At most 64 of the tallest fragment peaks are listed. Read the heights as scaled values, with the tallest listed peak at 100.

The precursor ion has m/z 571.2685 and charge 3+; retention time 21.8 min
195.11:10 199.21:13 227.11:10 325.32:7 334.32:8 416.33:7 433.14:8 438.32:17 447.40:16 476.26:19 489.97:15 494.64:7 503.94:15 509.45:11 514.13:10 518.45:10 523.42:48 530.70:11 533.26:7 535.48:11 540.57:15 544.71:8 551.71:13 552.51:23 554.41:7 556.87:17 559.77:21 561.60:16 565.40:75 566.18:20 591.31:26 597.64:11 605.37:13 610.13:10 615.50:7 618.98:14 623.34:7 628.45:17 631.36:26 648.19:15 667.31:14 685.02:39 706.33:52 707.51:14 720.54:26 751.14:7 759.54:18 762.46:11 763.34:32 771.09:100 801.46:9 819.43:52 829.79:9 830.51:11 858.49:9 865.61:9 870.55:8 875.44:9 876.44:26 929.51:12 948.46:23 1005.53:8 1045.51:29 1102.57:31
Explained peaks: y4 476.26 | y5 +D 591.31 | y6 +D 706.33 | y7 +L 819.43 | y8 +E 948.46 | y9 +P 1045.51 | y9++ 523.42 | y13++ 759.54 | b2 +GH 195.11 | b6 667.31 | b6++ 334.32 | b8++ +PE 447.40 | b9++ +L 503.94 | b10++ +D 561.60 | b11++ +D 618.98 | b6-H2O++ 325.32 | b8-H2O 875.44 | b9-H2O++ 494.64 | b8-H2O++ or b4 438.32 | b10-H2O++ or y14+++ 552.51 | p-H2O+++ 565.40 | y6 iso1 707.51
Peptide matches:
1) GHAD(cam)KTPELDDETAR (about even)
2) GHADK(cam)TPELDDETAR (less likely)
Positional isomers that this scan does not fully resolve.

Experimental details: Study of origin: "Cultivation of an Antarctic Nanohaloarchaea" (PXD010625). Digestion protease: trypsin. Measurements were performed with Orbitrap Fusion Lumos as the instrument. Fragment tolerance: 0.5 m/z.